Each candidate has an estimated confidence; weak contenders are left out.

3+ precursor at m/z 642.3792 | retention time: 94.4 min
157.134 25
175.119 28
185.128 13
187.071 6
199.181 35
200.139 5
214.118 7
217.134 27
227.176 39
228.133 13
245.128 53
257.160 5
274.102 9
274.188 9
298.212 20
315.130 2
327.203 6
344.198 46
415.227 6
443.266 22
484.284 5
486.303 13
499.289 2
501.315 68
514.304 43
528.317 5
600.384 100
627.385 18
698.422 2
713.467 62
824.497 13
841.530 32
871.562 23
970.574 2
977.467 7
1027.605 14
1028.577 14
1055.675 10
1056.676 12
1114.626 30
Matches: {"LAPFVVAISGEQLVNIVR": 0.99}
Monoisotopic mass: 1924.1146 Da
Precursor error: +0.6 ppm
Explained intensity: 79%
Cleavages seen: 13 of 17
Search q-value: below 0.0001
Measured neutral mass: 1924.116 Da
Ion assignments: 600.384 is y5+, 501.315 is y4+, 713.467 is y6+, 245.128 is internal-PF, 344.198 is internal-PFV, 514.304 is y9++, 841.530 is y7+, 1114.626 is y10+, 175.119 is y1+, 217.134 is internal-PF-CO, 157.134 is a2+, 443.266 is internal-PFVV, 627.385 is b6+, 1027.605 is y9+, 185.128 is b2+, 228.133 is internal-NI, 824.497 is y7-NH3+, 274.188 is y2+, 274.102 is internal-SGE, 214.118 is internal-VN, 187.071 is internal-GE, 327.203 is internal-LVN, 528.317 is b5+, 200.139 is internal-NI-CO, 257.160 is y2-NH3+, 484.284 is y4-NH3+, 315.130 is internal-GEQ, 970.574 is y8+, 698.422 is b7+

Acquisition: The sample was obtained from Arabidopsis thaliana. Recorded for this sample: strain: Col-0; material: roots; treatment: naphthyl acetic acid; dose: 5 µM; time: 3 days after treatment (17 days growth); medium: 0.3x Murashige and Skoog, 1% sucrose, liquid; extract: anti-GFP co-immunoprecipitation of crosslinked microsomes. Proteins were cut into peptides with trypsin. The mass spectrometer used for acquisition was Q Exactive.